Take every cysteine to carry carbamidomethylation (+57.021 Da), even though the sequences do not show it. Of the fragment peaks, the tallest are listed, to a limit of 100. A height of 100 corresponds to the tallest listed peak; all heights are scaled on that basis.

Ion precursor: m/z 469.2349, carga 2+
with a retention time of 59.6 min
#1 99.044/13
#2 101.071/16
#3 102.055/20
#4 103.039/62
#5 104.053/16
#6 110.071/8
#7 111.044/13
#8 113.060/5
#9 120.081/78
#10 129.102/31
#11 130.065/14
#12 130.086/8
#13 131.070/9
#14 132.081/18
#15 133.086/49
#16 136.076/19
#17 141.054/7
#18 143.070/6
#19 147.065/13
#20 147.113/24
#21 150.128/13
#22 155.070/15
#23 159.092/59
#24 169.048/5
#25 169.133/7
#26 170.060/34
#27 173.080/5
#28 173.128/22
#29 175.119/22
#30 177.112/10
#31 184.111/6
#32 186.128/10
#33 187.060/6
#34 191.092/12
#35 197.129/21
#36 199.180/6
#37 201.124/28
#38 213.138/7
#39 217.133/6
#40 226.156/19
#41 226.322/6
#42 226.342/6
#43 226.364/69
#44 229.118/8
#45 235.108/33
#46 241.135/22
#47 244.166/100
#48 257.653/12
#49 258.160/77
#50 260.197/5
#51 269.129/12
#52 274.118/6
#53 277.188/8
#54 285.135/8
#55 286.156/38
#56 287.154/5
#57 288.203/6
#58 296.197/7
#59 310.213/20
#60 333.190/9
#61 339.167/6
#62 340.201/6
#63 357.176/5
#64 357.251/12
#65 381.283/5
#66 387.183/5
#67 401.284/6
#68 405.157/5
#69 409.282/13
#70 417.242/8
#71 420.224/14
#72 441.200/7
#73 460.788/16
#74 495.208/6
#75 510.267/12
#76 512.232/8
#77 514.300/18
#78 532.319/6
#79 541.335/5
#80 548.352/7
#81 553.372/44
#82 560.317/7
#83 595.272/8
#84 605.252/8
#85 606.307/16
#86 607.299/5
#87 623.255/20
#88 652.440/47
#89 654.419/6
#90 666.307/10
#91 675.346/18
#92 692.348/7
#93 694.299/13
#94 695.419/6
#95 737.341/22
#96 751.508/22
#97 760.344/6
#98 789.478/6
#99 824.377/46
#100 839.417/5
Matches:
1. LSMWSWK [99%]
Chemical formula: C45H64N10O10S; Calculated mass: 936.4528 Da; Matched intensity: 17%; Cleavages seen: 6 of 6; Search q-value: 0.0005; Source protein: Microtubule-associated serine/threonine-protein kinase 2 (MAST2, Q6P0Q8); Location: 1653-1659; Taxon: Homo sapiens; Order not fixed by the main ion series: none
Peak identities: 104.053: immonium M, 129.102: y1-H2O, 130.086: y1-NH3, 147.113: y1, 159.092: immonium W, 173.128: a2, 201.124: b2, 333.190: y2, 420.224: y3, 606.307: y4, 737.341: y5, 824.377: y6

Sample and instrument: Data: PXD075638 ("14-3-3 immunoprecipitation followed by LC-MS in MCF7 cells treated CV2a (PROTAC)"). Sampled organism(s): Homo sapiens. Recorded for this sample: strain: MCF7; material: cells; extract: pan-14-3-3 immunoprecipitation. The protease used was trypsin. Setup: Orbitrap Exploris 480, HCD.